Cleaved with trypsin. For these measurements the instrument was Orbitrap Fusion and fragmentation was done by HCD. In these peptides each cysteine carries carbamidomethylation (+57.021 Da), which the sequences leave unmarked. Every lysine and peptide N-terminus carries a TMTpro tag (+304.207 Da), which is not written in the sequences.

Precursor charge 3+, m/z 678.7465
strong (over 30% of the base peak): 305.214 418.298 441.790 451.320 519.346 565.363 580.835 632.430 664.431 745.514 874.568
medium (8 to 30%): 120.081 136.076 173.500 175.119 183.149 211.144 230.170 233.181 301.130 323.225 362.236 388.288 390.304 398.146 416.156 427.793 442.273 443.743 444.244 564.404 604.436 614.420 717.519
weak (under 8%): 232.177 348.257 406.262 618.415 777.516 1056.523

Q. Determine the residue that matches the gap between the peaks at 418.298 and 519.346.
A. The separation is 101.048, consistent with threonine (T) at residue mass 101.048.

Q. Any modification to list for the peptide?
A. No modification to report.

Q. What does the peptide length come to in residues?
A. Length: 12 residues.

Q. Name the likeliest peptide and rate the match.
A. LTLLHYDPIVNK
Confidence: near certain, 99%

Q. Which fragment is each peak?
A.
- 136.076: immonium Y
- 183.149: internal PI-CO
- 211.144: internal PI
- 301.130: internal HY
- 305.214: cleaved tag
- 390.304: a1+
- 416.156: internal HYD
- 418.298: b1+
- 441.790: b5++
- 451.320: y1+
- 519.346: b2+
- 565.363: y2+
- 580.835: b7++
- 604.436: a3+
- 614.420: b3-H2O+
- 632.430: b3+
- 664.431: y3+
- 717.519: a4+
- 745.514: b4+
- 777.516: y4+
- 874.568: y5+

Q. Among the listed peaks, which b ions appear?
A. b1, b2, b3, b4, b5 and b7.

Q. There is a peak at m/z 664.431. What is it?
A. The identity of the m/z 664.431 peak is y3+: the last 3 residues (VNK), charge 1+.